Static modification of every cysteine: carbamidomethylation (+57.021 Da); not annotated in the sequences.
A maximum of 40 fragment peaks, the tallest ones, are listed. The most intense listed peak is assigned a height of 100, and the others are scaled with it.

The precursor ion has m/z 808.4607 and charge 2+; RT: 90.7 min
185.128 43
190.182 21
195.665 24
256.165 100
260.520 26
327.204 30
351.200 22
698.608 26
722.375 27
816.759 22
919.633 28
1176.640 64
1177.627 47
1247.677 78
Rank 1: IAALAGGQVLKENFGK (90%)
Modifications: none
Precursor mass error: -1.5 ppm
Share of listed intensity explained: 65%
Bond coverage: 6 of 15
Protein: Fructose-1,6-bisphosphatase/inositol-1-monophosphatase (suhB, O67791)
Residues: 13-28
Order taken from the database: I1-A2, G6-L10, K11-N13, F14-K16
Peak annotations: 185.128: b2, 256.165: b3, 327.204: internal AALA, 351.200: y3, 722.375: y6, 1176.640: y11, 1247.677: y12

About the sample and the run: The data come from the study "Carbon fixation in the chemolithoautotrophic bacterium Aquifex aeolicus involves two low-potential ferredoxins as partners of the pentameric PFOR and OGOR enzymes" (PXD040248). Species of origin: Aquifex aeolicus. The sample: strain: VF5; material: cells; medium: SME mineral medium with H2/CO2 and thiosulfate; time: late exponential phase; extract: soluble fraction. Digestion enzyme: trypsin. These are HCD spectra acquired on Q Exactive.